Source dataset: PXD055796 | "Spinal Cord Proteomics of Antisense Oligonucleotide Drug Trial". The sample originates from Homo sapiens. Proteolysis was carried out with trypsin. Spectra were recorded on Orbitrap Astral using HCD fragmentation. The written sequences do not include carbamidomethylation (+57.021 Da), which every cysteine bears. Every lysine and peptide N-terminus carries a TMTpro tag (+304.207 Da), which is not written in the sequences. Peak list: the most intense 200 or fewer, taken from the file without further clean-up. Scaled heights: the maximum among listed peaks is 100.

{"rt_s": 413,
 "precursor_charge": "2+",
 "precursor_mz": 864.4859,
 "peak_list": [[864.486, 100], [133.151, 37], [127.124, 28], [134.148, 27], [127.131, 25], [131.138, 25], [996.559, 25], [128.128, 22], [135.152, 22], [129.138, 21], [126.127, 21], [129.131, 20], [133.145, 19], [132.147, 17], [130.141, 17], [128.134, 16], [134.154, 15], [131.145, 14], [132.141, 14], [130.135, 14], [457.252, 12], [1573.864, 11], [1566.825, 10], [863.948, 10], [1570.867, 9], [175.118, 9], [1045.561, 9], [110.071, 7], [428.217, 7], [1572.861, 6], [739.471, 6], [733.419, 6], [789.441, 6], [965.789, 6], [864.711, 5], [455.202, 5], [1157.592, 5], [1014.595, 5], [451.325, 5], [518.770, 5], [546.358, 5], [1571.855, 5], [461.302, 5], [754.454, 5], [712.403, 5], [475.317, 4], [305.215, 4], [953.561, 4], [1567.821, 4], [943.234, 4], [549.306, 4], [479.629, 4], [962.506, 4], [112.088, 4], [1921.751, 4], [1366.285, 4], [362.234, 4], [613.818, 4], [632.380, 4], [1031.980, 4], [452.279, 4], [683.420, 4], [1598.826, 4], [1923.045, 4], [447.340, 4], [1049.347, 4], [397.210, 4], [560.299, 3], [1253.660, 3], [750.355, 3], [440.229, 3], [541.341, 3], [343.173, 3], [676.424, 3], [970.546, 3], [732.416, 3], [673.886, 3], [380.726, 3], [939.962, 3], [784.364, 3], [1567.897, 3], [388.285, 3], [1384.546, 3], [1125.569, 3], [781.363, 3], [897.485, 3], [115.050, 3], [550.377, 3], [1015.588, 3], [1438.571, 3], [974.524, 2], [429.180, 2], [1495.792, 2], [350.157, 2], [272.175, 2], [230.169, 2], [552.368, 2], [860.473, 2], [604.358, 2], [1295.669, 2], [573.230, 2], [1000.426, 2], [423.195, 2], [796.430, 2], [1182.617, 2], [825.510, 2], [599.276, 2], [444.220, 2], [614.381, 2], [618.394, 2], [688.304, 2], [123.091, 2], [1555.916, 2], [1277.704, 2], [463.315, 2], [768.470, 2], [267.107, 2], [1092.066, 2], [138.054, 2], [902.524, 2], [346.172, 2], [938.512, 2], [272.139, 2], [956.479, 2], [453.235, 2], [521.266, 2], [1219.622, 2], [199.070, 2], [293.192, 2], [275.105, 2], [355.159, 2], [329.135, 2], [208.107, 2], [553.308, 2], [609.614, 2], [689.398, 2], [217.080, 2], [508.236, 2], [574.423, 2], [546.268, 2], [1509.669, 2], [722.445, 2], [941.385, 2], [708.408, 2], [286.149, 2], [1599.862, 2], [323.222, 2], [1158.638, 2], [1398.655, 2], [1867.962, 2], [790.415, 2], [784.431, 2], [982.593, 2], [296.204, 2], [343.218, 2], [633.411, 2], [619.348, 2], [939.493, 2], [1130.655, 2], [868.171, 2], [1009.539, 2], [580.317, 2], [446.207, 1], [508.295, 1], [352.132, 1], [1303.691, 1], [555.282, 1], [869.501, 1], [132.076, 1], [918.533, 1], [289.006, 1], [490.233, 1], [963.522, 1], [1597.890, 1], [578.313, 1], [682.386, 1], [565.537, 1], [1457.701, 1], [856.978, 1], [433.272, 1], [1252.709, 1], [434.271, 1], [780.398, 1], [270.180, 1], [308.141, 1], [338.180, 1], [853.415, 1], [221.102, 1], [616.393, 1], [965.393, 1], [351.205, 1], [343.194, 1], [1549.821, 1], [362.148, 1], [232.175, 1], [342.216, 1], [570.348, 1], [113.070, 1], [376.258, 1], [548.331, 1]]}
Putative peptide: GIAADGANALLPANR
Probability: 0.99
Formula: C68[13C]7H127N21[15N]2O23
Theoretical neutral mass: 1726.9651 Da
Precursor mass error: -4.5 ppm
Matched intensity: 58%
Bond coverage: 11 of 14
Observed mass: 1726.957 Da
Annotated peaks: immonium R-NH3 (112.088) | reporter (126.127) | reporter (127.124) | reporter (127.131) | reporter (128.128) | reporter (128.134) | reporter (129.131) | reporter (129.138) | reporter (130.135) | reporter (130.141) | reporter (131.138) | reporter (131.145) | reporter (132.141) | reporter (132.147) | reporter (133.145) | reporter (133.151) | reporter (134.148) | reporter (134.154) | reporter (135.152) | y1 (175.118) | y2-NH3 (272.139) | whole tag (305.215) | y3-NH3 (343.173) | b1 (362.234) | y4-NH3 (440.229) | y4 (457.252) | b2 (475.317) | b3 (546.358) | y5-NH3 (553.308) | y6 (683.420) | b5 (732.416) | y7 (754.454) | b6 (789.441) | b7 (860.473) | p++ (864.486) | b8 (974.524) | y10 (996.559) | b9 (1045.561) | b10 (1158.638) | y12 (1182.617) | y13 (1253.660)